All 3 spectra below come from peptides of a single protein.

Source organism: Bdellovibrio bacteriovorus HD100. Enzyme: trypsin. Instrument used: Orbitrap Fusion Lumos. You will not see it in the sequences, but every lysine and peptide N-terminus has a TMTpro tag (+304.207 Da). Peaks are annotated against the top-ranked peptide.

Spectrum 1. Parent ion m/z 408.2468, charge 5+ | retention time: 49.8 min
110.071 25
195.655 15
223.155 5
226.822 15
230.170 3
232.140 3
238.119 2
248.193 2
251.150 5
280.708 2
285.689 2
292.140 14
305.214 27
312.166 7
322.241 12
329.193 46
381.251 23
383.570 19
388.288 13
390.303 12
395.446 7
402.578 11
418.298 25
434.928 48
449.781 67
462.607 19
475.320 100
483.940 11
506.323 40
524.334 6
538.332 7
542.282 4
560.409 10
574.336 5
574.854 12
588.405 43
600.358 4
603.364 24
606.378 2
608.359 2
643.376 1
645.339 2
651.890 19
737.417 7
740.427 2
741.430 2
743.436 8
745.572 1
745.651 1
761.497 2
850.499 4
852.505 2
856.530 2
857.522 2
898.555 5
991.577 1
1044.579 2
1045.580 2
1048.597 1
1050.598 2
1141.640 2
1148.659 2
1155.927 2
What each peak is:
| m/z | ion |
|---|---|
| 110.071 | H immonium |
| 223.155 | internal HI-CO |
| 232.140 | y2 |
| 251.150 | internal HI |
| 292.140 | internal PGH |
| 305.214 | tag ion |
| 312.166 | y3-NH3 |
| 329.193 | y3 |
| 381.251 | y4²⁺ |
| 383.570 | y7³⁺ |
| 390.303 | a1 |
| 395.446 | parent-CH4SO⁵⁺ |
| 402.578 | y8³⁺ |
| 418.298 | b1 |
| 434.928 | y9³⁺ |
| 449.781 | y5²⁺ |
| 475.320 | b2 |
| 483.940 | y10³⁺ |
| 506.323 | y6²⁺ |
| 542.282 | internal PGHIH |
| 560.409 | a3 |
| 574.854 | y7²⁺ |
| 588.405 | b3 |
| 603.364 | y8²⁺ |
| 643.376 | y9-NH3²⁺ |
| 651.890 | y9²⁺ |
| 761.497 | y4 |
| 898.555 | y5 |
Proposed peptides:
1. IGIM(+15.99)PGHIHKPGR [0.99]

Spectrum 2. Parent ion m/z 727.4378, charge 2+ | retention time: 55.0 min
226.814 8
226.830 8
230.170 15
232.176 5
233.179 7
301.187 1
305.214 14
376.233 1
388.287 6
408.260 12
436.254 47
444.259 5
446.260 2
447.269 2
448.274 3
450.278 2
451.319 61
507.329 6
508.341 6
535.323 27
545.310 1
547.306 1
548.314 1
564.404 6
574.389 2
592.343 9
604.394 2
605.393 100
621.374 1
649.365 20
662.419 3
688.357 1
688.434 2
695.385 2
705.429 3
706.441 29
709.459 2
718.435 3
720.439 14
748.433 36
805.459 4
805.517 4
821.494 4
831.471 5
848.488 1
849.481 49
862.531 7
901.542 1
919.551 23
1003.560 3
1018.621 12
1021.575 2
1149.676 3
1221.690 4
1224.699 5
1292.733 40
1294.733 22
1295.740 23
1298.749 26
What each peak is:
| m/z | ion |
|---|---|
| 305.214 | tag ion |
| 408.260 | a1 |
| 436.254 | b1 |
| 451.319 | y1 |
| 507.329 | a2 |
| 508.341 | y2 |
| 535.323 | b2 |
| 592.343 | b3 |
| 605.393 | y3 |
| 621.374 | a4 |
| 649.365 | b4 |
| 688.434 | y4-H2O |
| 706.441 | y4 |
| 718.435 | parent-H2O²⁺ |
| 720.439 | a5 |
| 748.433 | b5 |
| 805.517 | y5 |
| 831.471 | b6-H2O |
| 849.481 | b6 |
| 862.531 | y6 |
| 901.542 | y7-H2O |
| 919.551 | y7 |
| 1003.560 | b8 |
| 1018.621 | y8 |
Proposed peptides:
1. MVGGVTPGK [0.99]

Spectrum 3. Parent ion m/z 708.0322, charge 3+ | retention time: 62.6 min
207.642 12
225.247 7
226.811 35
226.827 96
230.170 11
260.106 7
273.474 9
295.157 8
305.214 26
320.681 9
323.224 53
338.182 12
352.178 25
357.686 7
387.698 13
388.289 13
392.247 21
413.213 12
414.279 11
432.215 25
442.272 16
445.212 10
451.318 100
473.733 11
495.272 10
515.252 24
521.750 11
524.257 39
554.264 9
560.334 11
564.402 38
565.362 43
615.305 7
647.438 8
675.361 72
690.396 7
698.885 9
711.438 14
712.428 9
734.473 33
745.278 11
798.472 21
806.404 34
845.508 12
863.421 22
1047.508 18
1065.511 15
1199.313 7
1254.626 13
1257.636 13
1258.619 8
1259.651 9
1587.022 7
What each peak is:
| m/z | ion |
|---|---|
| 305.214 | tag ion |
| 392.247 | b1 |
| 451.318 | y1 |
| 560.334 | b3 |
| 564.402 | y2 |
| 647.438 | y3-CH4SO |
| 675.361 | b4 |
| 711.438 | y3 |
| 734.473 | y4-CH4SO |
| 798.472 | y4 |
| 806.404 | b5 |
| 863.421 | b6 |
| 1047.508 | b8-H2O |
| 1065.511 | b8 |
| 1259.651 | y8 |
Proposed peptides:
1. SPADMGTTMQSM(+15.99)LK [0.99]

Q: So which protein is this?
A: Succinate--CoA ligase [ADP-forming] subunit alpha (sucD, Q6MGW0).

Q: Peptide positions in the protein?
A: MVGGVTPGK (35-43), IGIMPGHIHKPGR (135-147), SPADMGTTMQSMLK (276-289).

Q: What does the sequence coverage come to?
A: Of 290 residues, they cover 36 (12%).